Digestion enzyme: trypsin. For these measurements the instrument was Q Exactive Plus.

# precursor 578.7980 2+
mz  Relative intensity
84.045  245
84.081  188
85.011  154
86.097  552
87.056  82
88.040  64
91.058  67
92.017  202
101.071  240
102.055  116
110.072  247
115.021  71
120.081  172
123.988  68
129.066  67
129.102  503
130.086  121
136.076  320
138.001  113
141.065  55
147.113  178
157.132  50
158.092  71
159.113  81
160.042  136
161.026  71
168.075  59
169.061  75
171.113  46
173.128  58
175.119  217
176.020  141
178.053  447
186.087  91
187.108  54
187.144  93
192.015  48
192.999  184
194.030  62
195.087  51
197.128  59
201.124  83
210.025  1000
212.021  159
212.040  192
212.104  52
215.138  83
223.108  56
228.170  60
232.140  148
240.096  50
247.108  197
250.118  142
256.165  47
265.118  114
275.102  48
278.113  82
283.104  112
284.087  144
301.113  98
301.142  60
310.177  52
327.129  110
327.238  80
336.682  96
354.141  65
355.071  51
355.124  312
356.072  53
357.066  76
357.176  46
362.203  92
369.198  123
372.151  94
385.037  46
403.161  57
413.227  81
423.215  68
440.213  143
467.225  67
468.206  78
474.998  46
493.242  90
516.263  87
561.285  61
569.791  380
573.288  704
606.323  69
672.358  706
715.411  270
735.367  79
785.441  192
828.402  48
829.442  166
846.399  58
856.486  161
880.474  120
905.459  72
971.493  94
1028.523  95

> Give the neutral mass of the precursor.
The value is 1155.581 Da, the product of (m/z − 1.00728) and 2.

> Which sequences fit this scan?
{"QGDAIVGFHGR": 0.99}

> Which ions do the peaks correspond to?
immonium Q-NH3 (84.05), immonium L/I (86.10), immonium D (88.04), a1 (101.07), immonium H (110.07), immonium F (120.08), a2 (158.09), b2-H2O (168.08), b2-NH3 (169.06), y1 (175.12), b2 (186.09), y2 (232.14), b3-H2O (283.10), b3-NH3 (284.09), b3 (301.11), y6^2 (336.68), b4-H2O (354.14), b4-NH3 (355.12), GDAI internal (357.18), y3 (369.20), b4 (372.15), b5-H2O (467.23), b5-NH3 (468.21), y4 (516.26), prec-H2O^2 (569.79), y5 (573.29), y6 (672.36), y7 (785.44), y8 (856.49), y9 (971.49), y10 (1028.52)